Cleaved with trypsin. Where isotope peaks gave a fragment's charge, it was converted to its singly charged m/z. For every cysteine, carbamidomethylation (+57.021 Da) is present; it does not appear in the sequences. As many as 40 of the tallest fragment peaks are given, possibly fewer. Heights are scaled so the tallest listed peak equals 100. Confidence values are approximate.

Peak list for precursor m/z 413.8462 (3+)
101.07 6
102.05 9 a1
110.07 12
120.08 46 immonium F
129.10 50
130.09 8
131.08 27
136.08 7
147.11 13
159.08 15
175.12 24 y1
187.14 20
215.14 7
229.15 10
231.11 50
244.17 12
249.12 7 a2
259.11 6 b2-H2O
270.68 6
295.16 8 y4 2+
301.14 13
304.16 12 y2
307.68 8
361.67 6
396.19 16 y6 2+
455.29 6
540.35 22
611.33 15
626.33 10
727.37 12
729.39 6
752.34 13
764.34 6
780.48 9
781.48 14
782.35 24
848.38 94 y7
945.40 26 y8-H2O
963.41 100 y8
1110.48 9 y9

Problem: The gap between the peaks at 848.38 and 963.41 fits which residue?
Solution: The separation is 115.03, consistent with aspartate (D) at residue mass 115.03.

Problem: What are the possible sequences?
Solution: EFDGSDREER
Certainty: 0.99

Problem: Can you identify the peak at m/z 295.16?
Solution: Assignment for m/z 295.16: y4 2+, i.e. the last 4 residues (REER), charge 2+.